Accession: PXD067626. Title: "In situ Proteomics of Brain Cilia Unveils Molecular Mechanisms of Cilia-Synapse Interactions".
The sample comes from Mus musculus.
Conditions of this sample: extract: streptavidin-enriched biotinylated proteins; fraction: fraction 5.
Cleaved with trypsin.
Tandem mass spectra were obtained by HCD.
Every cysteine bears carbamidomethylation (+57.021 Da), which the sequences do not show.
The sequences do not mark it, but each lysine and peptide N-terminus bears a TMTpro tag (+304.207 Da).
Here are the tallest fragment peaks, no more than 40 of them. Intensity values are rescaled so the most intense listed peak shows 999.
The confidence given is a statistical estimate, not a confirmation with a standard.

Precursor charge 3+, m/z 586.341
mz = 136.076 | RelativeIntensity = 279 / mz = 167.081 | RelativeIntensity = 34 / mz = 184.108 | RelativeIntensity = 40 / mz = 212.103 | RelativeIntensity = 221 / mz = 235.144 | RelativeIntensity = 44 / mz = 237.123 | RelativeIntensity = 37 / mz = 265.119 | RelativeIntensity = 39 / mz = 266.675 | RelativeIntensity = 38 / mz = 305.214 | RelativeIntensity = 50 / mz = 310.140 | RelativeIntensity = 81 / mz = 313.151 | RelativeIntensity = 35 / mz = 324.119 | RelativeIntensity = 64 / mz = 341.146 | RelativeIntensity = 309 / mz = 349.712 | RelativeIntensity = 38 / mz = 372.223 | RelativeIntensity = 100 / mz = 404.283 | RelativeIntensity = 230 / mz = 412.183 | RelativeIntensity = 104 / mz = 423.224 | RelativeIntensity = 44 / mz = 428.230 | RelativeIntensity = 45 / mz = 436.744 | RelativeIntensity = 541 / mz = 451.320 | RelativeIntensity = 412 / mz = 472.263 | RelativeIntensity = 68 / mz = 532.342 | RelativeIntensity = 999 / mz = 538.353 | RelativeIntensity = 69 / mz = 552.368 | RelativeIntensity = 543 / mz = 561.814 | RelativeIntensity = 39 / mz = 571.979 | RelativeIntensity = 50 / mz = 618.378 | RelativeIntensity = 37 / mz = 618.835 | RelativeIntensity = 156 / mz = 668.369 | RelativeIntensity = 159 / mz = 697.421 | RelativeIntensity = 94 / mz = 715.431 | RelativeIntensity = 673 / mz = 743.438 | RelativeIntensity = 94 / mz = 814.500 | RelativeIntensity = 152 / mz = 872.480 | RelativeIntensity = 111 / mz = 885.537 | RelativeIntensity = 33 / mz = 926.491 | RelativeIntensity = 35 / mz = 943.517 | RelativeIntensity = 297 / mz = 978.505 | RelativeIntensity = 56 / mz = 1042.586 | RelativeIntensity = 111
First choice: VQPNEAVYTK [very high]
PTMs: only the fixed ones; Formula: C67[13C]14H131N15[15N]4O23; Theoretical neutral mass: 1756.0016 Da; Matched intensity: 77%; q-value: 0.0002; Protein: Glucose-6-phosphate 1-dehydrogenase X (G6pdx, Q00612); Observed mass: 1756.001 Da; Residues the ladder does not order: P3-N4
Assigned peaks:
b2	532.342
y3	715.431
y2	552.368
y1	451.320
int. PNE	341.146
b6	943.517
imm. Y	136.076
b1	404.283
int. PN	212.103
y9-H2O^2	668.369
y4	814.500
b5	872.480
b7	1042.586
int. PNEA	412.183
b4	743.438
y3-H2O	697.421
tag ion	305.214
int. PN-CO	184.108
int. YT	265.119
int. YT-CO	237.123
b6-NH3	926.491
y5	885.537